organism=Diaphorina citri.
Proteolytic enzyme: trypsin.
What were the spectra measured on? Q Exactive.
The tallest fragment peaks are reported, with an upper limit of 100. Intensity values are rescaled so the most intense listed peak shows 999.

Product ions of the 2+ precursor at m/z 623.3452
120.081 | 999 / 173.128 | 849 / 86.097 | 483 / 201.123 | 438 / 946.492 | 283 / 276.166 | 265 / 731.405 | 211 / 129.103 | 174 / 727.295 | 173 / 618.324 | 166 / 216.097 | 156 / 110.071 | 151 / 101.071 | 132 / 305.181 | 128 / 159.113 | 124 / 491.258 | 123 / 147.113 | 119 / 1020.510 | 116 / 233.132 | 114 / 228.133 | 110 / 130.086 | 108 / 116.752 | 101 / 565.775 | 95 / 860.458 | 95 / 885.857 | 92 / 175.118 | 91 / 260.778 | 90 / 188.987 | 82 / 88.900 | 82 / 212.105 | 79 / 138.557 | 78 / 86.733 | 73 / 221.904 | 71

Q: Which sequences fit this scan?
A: SIVSQLQVDTR, almost certain

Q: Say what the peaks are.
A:
175.118  y1
276.166  y2
618.324  y5
731.405  y6
946.492  y8
201.123  b2
173.128  a2
216.097  internal SQ
228.133  internal QV
86.097  imm(L/I)
101.071  imm(Q)